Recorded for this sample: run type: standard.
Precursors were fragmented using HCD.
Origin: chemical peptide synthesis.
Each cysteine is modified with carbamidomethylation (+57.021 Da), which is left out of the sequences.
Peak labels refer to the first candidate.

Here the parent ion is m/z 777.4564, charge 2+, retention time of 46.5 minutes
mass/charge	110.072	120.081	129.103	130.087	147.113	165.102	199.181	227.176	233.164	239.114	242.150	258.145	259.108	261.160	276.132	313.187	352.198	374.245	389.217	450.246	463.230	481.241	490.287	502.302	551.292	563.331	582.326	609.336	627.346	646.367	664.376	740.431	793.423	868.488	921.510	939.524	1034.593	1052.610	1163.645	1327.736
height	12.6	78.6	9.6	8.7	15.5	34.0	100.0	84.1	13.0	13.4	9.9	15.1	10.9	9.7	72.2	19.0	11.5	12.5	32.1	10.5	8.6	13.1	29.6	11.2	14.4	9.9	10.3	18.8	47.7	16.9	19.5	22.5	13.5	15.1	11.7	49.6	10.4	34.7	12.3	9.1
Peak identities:
199.18  a2
227.18  b2
120.08  immonium F
276.13  internal FQ
939.52  y8
627.35  y5
1052.61  y9
389.22  internal LFQ
490.29  y4
740.43  y6
664.38  y11++
313.19  internal QLA
609.34  y5-H2O
147.11  y1
258.15  y2-H2O
868.49  y7
239.11  internal HT
481.24  internal HTLE
233.16  internal LF-CO
110.07  immonium H
374.25  b3
1163.65  y10-NH3
921.51  y8-H2O
352.20  internal LHT
502.30  b4
450.25  internal AQLH
1034.59  y9-H2O
582.33  y10-NH3++
242.15  internal QL
261.16  internal LF
129.10  y1-H2O
1327.74  y11
130.09  y1-NH3
Best match: LLFQLAQLHTLEK
How sure: 99%
Alternatives: none found
Mods: none
Bonds covered: 9 of 12
Precursor neutral mass: 1552.898 Da